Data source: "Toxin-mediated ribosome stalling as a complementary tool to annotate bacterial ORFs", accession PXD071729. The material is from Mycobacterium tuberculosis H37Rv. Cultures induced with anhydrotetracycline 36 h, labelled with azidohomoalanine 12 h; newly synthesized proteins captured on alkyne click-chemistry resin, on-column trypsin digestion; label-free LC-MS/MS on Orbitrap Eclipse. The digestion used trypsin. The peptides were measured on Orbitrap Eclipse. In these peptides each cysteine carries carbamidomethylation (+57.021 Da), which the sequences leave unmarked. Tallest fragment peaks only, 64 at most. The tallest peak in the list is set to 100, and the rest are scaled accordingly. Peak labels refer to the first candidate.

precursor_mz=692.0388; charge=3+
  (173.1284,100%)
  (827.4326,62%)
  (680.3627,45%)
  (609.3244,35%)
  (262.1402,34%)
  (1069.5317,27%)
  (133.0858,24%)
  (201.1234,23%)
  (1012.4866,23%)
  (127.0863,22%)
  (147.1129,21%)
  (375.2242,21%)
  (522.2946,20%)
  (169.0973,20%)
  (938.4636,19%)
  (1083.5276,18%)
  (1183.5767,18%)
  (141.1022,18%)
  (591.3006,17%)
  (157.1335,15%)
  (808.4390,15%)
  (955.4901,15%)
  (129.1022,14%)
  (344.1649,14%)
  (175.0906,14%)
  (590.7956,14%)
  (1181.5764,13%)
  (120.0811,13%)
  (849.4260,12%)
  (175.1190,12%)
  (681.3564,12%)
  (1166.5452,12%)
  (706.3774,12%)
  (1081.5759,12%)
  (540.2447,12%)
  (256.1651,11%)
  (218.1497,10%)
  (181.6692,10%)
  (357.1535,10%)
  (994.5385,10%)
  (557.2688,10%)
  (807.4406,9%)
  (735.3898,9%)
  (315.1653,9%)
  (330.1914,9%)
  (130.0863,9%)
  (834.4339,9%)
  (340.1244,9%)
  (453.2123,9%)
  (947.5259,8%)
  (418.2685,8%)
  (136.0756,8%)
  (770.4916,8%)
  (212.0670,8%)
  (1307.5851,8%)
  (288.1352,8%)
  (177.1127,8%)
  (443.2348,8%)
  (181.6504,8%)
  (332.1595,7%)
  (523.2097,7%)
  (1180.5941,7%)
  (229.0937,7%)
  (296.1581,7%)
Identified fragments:
201.12	y2-NH3
147.11	y1
157.13	a2
129.10	y1-H2O
706.38	y7
256.17	b3
218.15	y2
130.09	y1-NH3
834.43	y8
947.53	y9
Top candidate: ALAAATPM[Oxidation]VVWLQTASTQAK
How sure: probable, 90%
Could also be: none close
Formula: C92H152N24O28S | Calculated mass: 2073.0929 Da | Intensity explained: 13% | Protein: PPE family immunomodulator PPE68 (PPE68, P9WHW9) | Location: 64-83 | Organism: Mycobacterium tuberculosis | Neutral mass: 2073.095 Da | Order not shown by the fragments: A1-A3, A4-W11, T14-Q18
Probably co-isolated: SLNNQFASFIDK (2+), giving y2 262.14, b3 315.17, y3 375.22, y4 522.29, b5 557.27, y5 609.32, y6 680.36, y7 827.43, y8 955.49, y9 1069.53, y10 1183.58